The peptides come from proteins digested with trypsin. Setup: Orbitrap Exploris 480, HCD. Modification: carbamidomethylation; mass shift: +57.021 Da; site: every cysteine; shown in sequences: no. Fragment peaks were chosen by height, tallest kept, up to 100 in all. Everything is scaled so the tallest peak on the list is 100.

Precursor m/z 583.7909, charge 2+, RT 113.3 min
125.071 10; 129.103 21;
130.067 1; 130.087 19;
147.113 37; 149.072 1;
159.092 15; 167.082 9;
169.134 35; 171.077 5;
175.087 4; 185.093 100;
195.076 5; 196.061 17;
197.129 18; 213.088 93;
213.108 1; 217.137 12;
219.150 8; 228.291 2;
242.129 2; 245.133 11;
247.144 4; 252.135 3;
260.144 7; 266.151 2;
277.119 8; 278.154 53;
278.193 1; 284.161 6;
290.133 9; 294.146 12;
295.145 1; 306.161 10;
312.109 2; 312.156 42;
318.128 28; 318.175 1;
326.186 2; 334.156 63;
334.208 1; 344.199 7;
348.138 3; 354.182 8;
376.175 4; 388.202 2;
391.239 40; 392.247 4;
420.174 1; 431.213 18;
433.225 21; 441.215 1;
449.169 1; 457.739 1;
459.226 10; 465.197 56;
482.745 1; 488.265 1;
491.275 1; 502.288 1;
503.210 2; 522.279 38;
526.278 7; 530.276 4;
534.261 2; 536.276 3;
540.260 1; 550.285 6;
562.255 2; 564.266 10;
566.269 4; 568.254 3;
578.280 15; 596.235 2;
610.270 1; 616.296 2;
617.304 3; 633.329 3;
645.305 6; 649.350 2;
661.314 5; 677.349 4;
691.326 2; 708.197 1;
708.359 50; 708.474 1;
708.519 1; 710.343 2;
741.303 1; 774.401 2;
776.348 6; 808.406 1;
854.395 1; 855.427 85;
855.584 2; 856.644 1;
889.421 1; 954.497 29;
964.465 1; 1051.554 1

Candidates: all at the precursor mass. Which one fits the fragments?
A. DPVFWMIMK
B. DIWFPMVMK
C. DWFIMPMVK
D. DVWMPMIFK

Select A (DPVFWMIMK). The number of matched b and y ions is 14 for A, 6 for B, 4 for C and 3 for D.

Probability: 99%
Peak assignments:
* 147.11 = y1
* 278.15 = y2
* 391.24 = y3
* 522.28 = y4
* 708.36 = y5
* 855.43 = y6
* 954.50 = y7
* 1051.55 = y8
* 526.28 = y8 2+
* 213.09 = b2
* 312.16 = b3
* 459.23 = b4
* 645.31 = b5
* 776.35 = b6
* 129.10 = y1-H2O
* 130.09 = y1-NH3
* 260.14 = y2-H2O
* 691.33 = y5-NH3
* 195.08 = b2-H2O
* 294.15 = b3-H2O
* 441.22 = b4-H2O
* 185.09 = a2
* 284.16 = a3
* 169.13 = internal PV-CO
* 197.13 = internal PV
* 217.14 = internal MI-CO
* 219.15 = internal VF-CO
* 245.13 = internal MI
* 247.14 = internal VF
* 290.13 = internal WM-CO
* 306.16 = internal FW-CO
* 318.13 = internal WM
* 334.16 = internal FW
* 344.20 = internal PVF
* 376.18 = internal MIM
* 431.21 = internal WMI
* 433.23 = internal VFW
* 465.20 = internal FWM
* 530.28 = internal PVFW
* 562.26 = internal WMIM
* 564.27 = internal VFWM
* 578.28 = internal FWMI
* 661.31 = internal PVFWM
* 774.40 = internal PVFWMI
* 159.09 = W immonium